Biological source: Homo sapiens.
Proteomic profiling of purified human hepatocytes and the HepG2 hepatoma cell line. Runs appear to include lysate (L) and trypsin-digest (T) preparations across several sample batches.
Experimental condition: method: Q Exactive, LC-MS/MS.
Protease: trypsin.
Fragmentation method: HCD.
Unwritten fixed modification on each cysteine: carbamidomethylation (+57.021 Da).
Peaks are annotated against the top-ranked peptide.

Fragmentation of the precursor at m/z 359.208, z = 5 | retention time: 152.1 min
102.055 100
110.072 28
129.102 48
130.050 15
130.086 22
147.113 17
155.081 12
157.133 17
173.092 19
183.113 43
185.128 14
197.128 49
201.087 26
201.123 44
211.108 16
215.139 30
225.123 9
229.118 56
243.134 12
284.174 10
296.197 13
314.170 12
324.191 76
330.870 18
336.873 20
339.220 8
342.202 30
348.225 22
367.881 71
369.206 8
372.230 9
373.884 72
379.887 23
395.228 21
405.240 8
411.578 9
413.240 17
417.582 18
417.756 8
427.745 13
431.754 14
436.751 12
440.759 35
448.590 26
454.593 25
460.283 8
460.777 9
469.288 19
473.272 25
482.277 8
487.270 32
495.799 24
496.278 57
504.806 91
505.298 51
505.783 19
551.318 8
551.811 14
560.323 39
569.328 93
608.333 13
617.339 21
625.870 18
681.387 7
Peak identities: 147.113 y(1); 284.174 y(2); 348.225 y(5) 2+; 469.288 y(7) 2+; 504.806 y(8) 2+; 336.873 y(8) 3+; 569.328 y(9) 2+; 379.887 y(9) 3+; 625.870 y(10) 2+; 417.582 y(10) 3+; 229.118 b(2); 342.202 b(3); 413.240 b(4); 129.102 y(1)-H2O; 130.086 y(1)-NH3; 460.283 y(7)-H2O 2+; 460.777 y(7)-NH3 2+; 495.799 y(8)-H2O 2+; 560.323 y(9)-H2O 2+; 681.387 y(11)-H2O 2+; 211.108 b(2)-H2O; 324.191 b(3)-H2O; 395.228 b(4)-H2O; 102.055 a(1); 201.123 a(2); 157.133 int. LA-CO; 173.092 int. AE-CO; 185.128 int. LA; 201.087 int. AE; 215.139 int. EL-CO; 225.123 int. EL-H2O; 243.134 int. EL; 314.170 int. LAE; 110.072 imm(H)
Assignment: EVLAELEALERRVHK (confidence 99%)
Intensity explained: 59%
Bond coverage: 10 of 14
Measured neutral mass: 1791.004 Da
Order taken from the database: E1-V2, L9-E10, R11-V13